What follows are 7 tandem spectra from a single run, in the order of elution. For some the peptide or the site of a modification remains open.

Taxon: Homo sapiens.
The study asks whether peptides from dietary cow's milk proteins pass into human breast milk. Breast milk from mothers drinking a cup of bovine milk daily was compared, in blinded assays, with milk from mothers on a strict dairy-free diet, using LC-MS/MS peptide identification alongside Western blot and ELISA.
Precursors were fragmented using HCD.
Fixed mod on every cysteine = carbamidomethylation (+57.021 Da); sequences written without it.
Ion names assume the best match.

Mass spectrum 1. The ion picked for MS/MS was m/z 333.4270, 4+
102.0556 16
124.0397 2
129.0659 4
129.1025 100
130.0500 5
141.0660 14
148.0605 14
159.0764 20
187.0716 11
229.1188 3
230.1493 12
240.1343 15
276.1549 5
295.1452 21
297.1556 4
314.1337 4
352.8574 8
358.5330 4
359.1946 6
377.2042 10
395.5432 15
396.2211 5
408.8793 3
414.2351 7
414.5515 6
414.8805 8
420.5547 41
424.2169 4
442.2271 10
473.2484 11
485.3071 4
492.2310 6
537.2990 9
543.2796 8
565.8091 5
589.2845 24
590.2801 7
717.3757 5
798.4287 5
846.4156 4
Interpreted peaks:
* 148.0605 = y1
* 276.1549 = y2
* 377.2042 = y3
* 492.2310 = y4
* 589.2845 = y5
* 295.1452 = y5++
* 717.3757 = y6
* 359.1946 = y6++
* 846.4156 = y7
* 473.2484 = y8++
* 537.2990 = y9++
* 358.5330 = y9+++
* 420.5547 = y11+++
* 129.0659 = b2
* 130.0500 = y1-H2O
* 314.1337 = int PDT
* 414.2351 = int GEKV
* 442.2271 = int KPDT
* 485.3071 = int KVEK
* 102.0556 = imm(E)
Rank 1: AGEKVEKPDTKE
How sure: very strong, 99%
Share of listed intensity explained: 45%
Protein match: Large ribosomal subunit protein eL6 (RPL6, Q02878)
Protein positions: 2-13
Order taken from the database: none

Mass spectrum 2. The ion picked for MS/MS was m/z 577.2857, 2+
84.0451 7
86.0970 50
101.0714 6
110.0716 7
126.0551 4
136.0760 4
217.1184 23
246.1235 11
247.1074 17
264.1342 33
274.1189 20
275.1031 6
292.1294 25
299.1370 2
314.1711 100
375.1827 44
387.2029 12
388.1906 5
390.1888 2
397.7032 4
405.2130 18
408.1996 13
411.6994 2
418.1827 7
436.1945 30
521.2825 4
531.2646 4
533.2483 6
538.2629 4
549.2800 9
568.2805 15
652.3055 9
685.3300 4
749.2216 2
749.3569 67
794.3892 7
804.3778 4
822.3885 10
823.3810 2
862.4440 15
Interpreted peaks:
* 217.1184 = y2
* 314.1711 = y3
* 538.2629 = y5
* 652.3055 = y6
* 749.3569 = y7
* 375.1827 = y7++
* 862.4440 = y8
* 292.1294 = b2
* 405.2130 = b3
* 274.1189 = b2-H2O
* 275.1031 = b2-NH3
* 387.2029 = b3-H2O
* 388.1906 = b3-NH3
* 685.3300 = b6-H2O
* 822.3885 = b7-H2O
* 823.3810 = b7-NH3
* 411.6994 = b7-H2O++
* 101.0714 = a1
* 264.1342 = a2
* 568.2805 = parent-H2O++
* 299.1370 = int PNS
* 436.1945 = int PNSH
* 533.2483 = int PNSHP
* 84.0451 = imm(Q-NH3)
* 86.0970 = imm(L/I)
* 110.0716 = imm(H)
* 136.0760 = imm(Y)
Rank 1: QYLPNSHPPT
How sure: very strong, 99%
Share of listed intensity explained: 86%
Protein match: Kappa-casein (CSN3, P07498)
Protein positions: 97-106
Order taken from the database: Q1-Y2, S6-H7, P9-T10

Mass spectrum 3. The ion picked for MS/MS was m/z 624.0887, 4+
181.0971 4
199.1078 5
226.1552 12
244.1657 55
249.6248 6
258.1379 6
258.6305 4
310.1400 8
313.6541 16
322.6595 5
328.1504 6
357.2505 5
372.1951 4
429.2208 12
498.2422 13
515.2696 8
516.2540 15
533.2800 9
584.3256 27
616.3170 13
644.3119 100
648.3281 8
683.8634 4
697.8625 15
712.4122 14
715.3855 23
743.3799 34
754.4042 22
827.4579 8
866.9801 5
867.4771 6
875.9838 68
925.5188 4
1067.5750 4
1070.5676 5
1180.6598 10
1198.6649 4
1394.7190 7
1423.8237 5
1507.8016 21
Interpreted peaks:
* 244.1657 = y2
* 357.2505 = y3
* 1070.5676 = y9
* 1198.6649 = y10
* 1423.8237 = y12
* 712.4122 = y12++
* 827.4579 = y14++
* 875.9838 = y15++
* 584.3256 = y15+++
* 925.5188 = y16++
* 372.1951 = b4
* 429.2208 = b5
* 516.2540 = b6
* 258.6305 = b6++
* 644.3119 = b7
* 322.6595 = b7++
* 743.3799 = b8
* 226.1552 = y2-H2O
* 1180.6598 = y10-H2O
* 866.9801 = y15-H2O++
* 867.4771 = y15-NH3++
* 498.2422 = b6-H2O
* 249.6248 = b6-H2O++
* 313.6541 = b7-H2O++
* 616.3170 = a7
* 715.3855 = a8
* 181.0971 = int PT-H2O
* 199.1078 = int PT
* 310.1400 = int PTE-H2O
* 328.1504 = int PTE
Rank 1: RAGSGSQVPTEPKKLEENEVIPK
How sure: very strong, 99%
Share of listed intensity explained: 83%
Protein match: Syndecan-4 (SDC4, P31431)
Protein positions: 92-114
Order taken from the database: R1-S4, T10-E11, P12-K13, L15-V20, P22-K23

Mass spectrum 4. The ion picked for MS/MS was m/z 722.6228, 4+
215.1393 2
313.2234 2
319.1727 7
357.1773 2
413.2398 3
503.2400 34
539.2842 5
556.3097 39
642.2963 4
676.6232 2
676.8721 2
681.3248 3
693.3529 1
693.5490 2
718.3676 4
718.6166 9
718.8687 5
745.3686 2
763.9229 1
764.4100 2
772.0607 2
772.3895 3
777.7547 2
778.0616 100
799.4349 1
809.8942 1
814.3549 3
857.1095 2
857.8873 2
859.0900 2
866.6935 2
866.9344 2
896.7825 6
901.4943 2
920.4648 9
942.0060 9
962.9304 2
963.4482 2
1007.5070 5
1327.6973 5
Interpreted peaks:
* 319.1727 = y3
* 503.2400 = y9++
* 681.3248 = y13++
* 745.3686 = y14++
* 809.8942 = y15++
* 778.0616 = y21+++
* 859.0900 = y23+++
* 896.7825 = y24+++
* 920.4648 = y25+++
* 313.2234 = b3
* 556.3097 = b5
* 763.9229 = b13++
* 799.4349 = b14++
* 942.0060 = b17++
* 857.1095 = b23+++
* 539.2842 = b5-NH3
* 718.3676 = parent-NH3++++
* 357.1773 = int IQD
* 718.6166 = parent-NH3++++ 13C
* 718.8687 = parent-NH3++++ 13C2
Rank 1: KAIQDPRLFAEEKAVADTRDQADGSR
How sure: strong, 90%
Share of listed intensity explained: 83%
Protein match: Polymeric immunoglobulin receptor (PIGR, P01833)
Protein positions: 597-622
Order taken from the database: Q4-D5, P6-E11, V15-D17, T18-D23, G24-R26

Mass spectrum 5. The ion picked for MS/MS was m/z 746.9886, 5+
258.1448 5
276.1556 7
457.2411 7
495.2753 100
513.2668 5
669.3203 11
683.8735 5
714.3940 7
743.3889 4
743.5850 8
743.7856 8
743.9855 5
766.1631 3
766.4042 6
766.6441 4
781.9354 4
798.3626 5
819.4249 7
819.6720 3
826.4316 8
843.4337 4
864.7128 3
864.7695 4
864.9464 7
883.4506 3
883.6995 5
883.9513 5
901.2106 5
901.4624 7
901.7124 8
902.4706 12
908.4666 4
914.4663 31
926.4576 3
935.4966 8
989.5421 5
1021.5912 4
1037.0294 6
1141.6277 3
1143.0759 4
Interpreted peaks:
* 276.1556 = y2
* 989.5421 = y8
* 495.2753 = y8++
* 826.4316 = y21+++
* 864.7695 = y22+++
* 902.4706 = y23+++
* 935.4966 = y24+++
* 457.2411 = b5
* 669.3203 = b7
* 798.3626 = b8
* 926.4576 = b9
* 513.2668 = b10++
* 914.4663 = b25+++
* 258.1448 = y2-H2O
* 743.3889 = parent-NH3^5
* 714.3940 = int PRLFAE
* 743.5850 = parent-NH3^5 13C
* 743.7856 = parent-NH3^5 13C2
* 743.9855 = parent-NH3^5 13C3
Rank 1: KADAAPDEKVLDSGFREIENKAIQDPRLFAEEK with an M+1 precursor
How sure: strong, 90%
Share of listed intensity explained: 71%
Protein match: Polymeric immunoglobulin receptor (PIGR, P01833)
Protein positions: 577-609
Order taken from the database: K1-A5, P6-D7, S13-D25, P26-E31, E32-K33

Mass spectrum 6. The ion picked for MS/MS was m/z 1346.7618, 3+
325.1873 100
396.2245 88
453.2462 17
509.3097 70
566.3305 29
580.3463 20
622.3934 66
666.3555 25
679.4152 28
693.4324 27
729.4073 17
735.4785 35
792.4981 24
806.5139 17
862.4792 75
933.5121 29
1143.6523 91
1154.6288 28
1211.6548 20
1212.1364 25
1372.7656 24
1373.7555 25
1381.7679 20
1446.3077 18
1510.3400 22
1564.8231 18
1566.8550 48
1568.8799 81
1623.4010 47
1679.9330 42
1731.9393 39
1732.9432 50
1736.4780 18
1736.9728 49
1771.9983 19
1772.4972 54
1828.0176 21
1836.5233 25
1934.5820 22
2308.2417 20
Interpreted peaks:
* 666.3555 = y6
* 862.4792 = y8
* 933.5121 = y9
* 1143.6523 = y11
* 1372.7656 = y13
* 1568.8799 = y15
* 1731.9393 = y16
* 2308.2417 = y21
* 1154.6288 = y21++
* 1211.6548 = y22++
* 1566.8550 = y28++
* 1623.4010 = y29++
* 1679.9330 = y30++
* 1736.4780 = y31++
* 1771.9983 = y32++
* 566.3305 = b6
* 679.4152 = b7
* 792.4981 = b8
* 1828.0176 = y17-NH3
* 325.1873 = int PVQ
* 396.2245 = int PVQA
* 509.3097 = int PVQAL
* 622.3934 = int PVQALL
* 1732.9432 = y16 13C
* 1736.9728 = y31++ 13C
* 1772.4972 = y32++ 13C
Rank 1: AVPVQALLLNQELLLNPTHQIYPVTQPLAPVHNPISV with an M+1 precursor
How sure: strong, 90%
Share of listed intensity explained: 79%
Protein match: Beta-casein (CSN2, P05814)
Protein positions: 190-226
Order taken from the database: A1-Q5, N10-L15, P17-I21, P23-V24, T25-Q26, P27-L28, P30-V31, H32-V37

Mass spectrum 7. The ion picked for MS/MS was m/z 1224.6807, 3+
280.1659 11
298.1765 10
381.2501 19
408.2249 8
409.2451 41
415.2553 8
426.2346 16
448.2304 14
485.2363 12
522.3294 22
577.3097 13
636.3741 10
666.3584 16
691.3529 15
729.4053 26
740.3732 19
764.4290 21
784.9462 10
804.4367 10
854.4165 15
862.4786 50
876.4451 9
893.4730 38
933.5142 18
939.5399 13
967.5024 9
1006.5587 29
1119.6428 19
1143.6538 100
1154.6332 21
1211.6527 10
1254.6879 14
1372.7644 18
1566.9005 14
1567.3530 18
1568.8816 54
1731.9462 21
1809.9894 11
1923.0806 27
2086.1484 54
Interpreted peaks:
* 415.2553 = y4
* 666.3584 = y6
* 862.4786 = y8
* 933.5142 = y9
* 1143.6538 = y11
* 1372.7644 = y13
* 1568.8816 = y15
* 784.9462 = y15++
* 1731.9462 = y16
* 1154.6332 = y21++
* 1211.6527 = y22++
* 1567.3530 = y28++
* 1254.6879 = y12-NH3
* 409.2451 = b4-NH3
* 522.3294 = b5-NH3
* 636.3741 = b6-H2O
* 764.4290 = b7-H2O
* 893.4730 = b8-H2O
* 1006.5587 = b9-H2O
* 1119.6428 = b10-H2O
* 1809.9894 = b16-H2O
* 1923.0806 = b17-H2O
* 2086.1484 = b18-H2O
* 280.1659 = int PVT-H2O
* 298.1765 = int PVT
* 381.2501 = int LAPV
* 426.2346 = int LNPT
* 448.2304 = int PVHN
* 577.3097 = int PTHQI
* 740.3732 = int PTHQIY
Rank 1: QALLLN[Deamidated]QELLLNPTHQIYPVTQPLAPVHNPISV
How sure: very weak, 35%
Not ruled out: Q[Deamidated]ALLLNQELLLNPTHQIYPVTQPLAPVHNPISV (very weak, 30%); QALLLNQ[Deamidated]ELLLNPTHQIYPVTQPLAPVHNPISV (very weak, 20%)
Positional isomers that this scan does not fully resolve.
Protein match: Beta-casein (CSN2, P05814)
Protein positions: 194-226